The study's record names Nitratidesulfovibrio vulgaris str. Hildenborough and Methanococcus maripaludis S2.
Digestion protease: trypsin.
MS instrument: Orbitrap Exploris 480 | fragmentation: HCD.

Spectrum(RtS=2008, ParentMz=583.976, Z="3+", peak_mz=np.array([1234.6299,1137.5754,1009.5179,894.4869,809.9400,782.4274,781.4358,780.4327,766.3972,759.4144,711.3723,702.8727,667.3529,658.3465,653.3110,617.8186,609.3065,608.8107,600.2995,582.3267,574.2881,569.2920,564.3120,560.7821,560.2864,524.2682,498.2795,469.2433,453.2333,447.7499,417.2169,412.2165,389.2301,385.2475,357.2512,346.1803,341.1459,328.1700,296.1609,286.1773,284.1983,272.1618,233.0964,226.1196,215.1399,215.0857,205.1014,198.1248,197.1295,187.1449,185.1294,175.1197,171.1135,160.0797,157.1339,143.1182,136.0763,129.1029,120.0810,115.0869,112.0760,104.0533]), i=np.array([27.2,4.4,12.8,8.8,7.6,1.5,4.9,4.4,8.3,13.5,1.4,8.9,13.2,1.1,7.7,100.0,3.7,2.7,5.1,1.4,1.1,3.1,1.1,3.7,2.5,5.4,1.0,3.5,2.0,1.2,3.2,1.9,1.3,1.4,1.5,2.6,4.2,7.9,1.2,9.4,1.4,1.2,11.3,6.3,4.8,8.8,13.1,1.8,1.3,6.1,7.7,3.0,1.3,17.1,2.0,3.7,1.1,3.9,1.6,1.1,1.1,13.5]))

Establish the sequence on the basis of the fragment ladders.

Precursor (3+) at m/z 583.976: neutral mass 1748.906 Da.

y series, reading in from the C-terminus, initial value water plus a proton (19.018):
y1 175.1197: +156.1019 = R
y3 453.2333: +278.1136 = a mass that would fit F + M
y4 524.2682: +71.0349 = A
y5 653.3110: +129.0428 = E
y6 766.3972: +113.0862 = L/I
y7 894.4869: +128.0897 = K
y8 1009.5179: +115.0310 = D
y9 1137.5754: +128.0575 = Q
y10 1234.6299: +97.0545 = P
Subtract the last y ion from the whole peptide (MH+): 515.28 = an open gap

From the N-terminus, the b series, with one proton (1.007) as its origin:
b2 233.0964: +232.0891 = a mass that would fit M + T
b3 346.1803: +113.0839 = L/I
b4 417.2169: +71.0366 = A

From b 417.2169, y 1234.6299 and the neutral mass: 99.07 = V

Together the steps give <gap 232.0891>LAVPQDKLEA<gap 278.1136>R, with each open stretch written as its mass. Mass does not tell L from I, so L stands for either.

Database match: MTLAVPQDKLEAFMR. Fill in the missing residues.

232.0891 Da is MT, whose residues add up to 232.088.
278.1136 Da is FM, whose residues add up to 278.109.
The peptide's calculated mass is 1748.895 Da.

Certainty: 99%
What each peak is: {"y10++": 617.8186, "y10+": 1234.6299, "Imm-M": 104.0533, "y13++": 759.4144, "y11++": 667.3529, "a2+": 205.1014, "y8+": 1009.5179, "b2+": 233.0964, "internal-TLA": 286.1773, "y12++": 702.8727, "b2-H2O+": 215.0857, "y7+": 894.4869, "y6+": 766.3972, "b3-H2O+": 328.1700, "internal-LA": 185.1294, "y5+": 653.3110, "y14++": 809.9400, "internal-PQ": 226.1196, "internal-TL-CO": 187.1449, "y4+": 524.2682, "internal-TL": 215.1399, "y9+": 1137.5754, "internal-PQD": 341.1459, "y9-NH3++": 560.7821, "y10-NH3++": 609.3065, "internal-AV-CO": 143.1182, "internal-PQDK": 469.2433, "b4+": 417.2169, "y9++": 569.2920, "y1+": 175.1197, "y10-H2O++": 608.8107, "b3+": 346.1803, "y9-H2O++": 560.2864, "y3+": 453.2333, "internal-LA-CO": 157.1339, "internal-PQ-CO": 198.1248, "Imm-F": 120.0810, "internal-LAV": 284.1983, "internal-PQDKL": 582.3267, "internal-PQDKLE": 711.3723, "internal-TLAV": 385.2475, "internal-AV": 171.1135, "internal-VP": 197.1295, "y7++": 447.7499, "y11-H2O++": 658.3465, "b5-H2O+": 498.2795}